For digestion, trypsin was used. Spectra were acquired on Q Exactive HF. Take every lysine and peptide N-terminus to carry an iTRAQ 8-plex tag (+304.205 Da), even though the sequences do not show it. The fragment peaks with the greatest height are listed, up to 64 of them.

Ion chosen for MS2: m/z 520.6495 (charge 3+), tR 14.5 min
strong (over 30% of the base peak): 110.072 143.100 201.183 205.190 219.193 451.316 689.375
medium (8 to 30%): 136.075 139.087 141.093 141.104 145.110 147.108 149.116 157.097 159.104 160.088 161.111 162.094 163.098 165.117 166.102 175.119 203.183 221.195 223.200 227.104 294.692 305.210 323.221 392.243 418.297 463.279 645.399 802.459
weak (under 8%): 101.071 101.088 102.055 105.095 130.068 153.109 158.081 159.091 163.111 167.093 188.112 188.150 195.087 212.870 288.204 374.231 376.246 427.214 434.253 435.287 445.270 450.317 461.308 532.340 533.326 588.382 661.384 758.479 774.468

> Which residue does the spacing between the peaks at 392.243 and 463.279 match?
The distance between the peaks is 71.036, which fits the residue mass of alanine (A), 71.037.

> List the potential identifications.
SAPEIIGHK
Chance of being right: 99%

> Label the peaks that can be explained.
  102.055 Imm-E
  110.072 Imm-H
  294.692 y2++
  305.210 whole tag
  392.243 b1
  435.287 a2
  445.270 b2-H2O
  451.316 y1
  463.279 b2
  532.340 a3
  645.399 y3
  661.384 a4
  689.375 b4
  758.479 y4
  774.468 a5
  802.459 b5

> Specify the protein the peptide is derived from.
Neuroplastin a (A0A3Q1GA54), residues 119 to 127.

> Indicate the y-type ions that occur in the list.
y1, y2, y3 and y4.

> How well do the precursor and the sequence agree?
From the calculated m/z, 520.6504, an error of -1.7 ppm follows.